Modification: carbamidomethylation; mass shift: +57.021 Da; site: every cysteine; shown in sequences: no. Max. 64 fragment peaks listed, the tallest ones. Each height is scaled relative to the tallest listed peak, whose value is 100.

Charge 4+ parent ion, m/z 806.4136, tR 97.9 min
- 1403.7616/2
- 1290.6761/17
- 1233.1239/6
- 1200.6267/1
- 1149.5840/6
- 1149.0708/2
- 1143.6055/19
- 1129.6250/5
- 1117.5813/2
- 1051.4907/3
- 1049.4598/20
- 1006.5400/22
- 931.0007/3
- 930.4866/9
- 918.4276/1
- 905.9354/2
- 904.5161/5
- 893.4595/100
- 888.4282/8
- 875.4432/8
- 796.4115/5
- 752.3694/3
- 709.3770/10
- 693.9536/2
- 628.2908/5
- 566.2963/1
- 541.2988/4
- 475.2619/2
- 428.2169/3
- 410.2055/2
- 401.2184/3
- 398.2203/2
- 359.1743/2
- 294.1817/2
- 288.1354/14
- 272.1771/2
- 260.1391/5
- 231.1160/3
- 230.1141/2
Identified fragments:
  475.26 y4
  709.38 y6 +PH
  796.41 y7 +S
  893.46 y8 +P
  1006.54 y9 +L
  1143.61 y10 +H
  1290.68 y11 +F
  1403.76 y12 +I
  905.94 y15 2+ +EM[Oxidation]M
  231.12 b2 +VM
  359.17 b3 +Q
  875.44 y8-H2O
  628.29 b5-H2O
  230.11 internal QT
  260.14 internal TW-CO
  288.14 internal TW
  398.22 internal IFH
  401.22 internal TWL
  428.22 internal PASTA
  541.30 internal PASTAL
ID: VMQTWLPASTALLEM[Oxidation]MIFHLPSPHTAQR [toss-up]; alternatively VMQTWLPASTALLEMM[Oxidation]IFHLPSPHTAQR [long shot]
These differ only in where the modification sits.
From protein: Elongation factor 2 (LOS1, Q9ASR1)
Residues: 321-348
Organism: Arabidopsis thaliana
Observed mass: 3221.625 Da

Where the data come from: The biological source of the sample is Arabidopsis thaliana. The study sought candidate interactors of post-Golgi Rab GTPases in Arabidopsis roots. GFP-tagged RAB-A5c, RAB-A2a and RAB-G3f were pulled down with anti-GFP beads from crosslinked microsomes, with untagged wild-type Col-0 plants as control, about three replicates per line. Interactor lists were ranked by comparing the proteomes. Sample conditions: strain: Col-0; material: roots; treatment: naphthyl acetic acid; dose: 5 µM; time: 3 days after treatment (17 days growth); medium: 0.3x Murashige and Skoog, 1% sucrose, liquid; extract: anti-GFP co-immunoprecipitation of crosslinked microsomes. The proteins underwent trypsin digestion. Instrument = Q Exactive.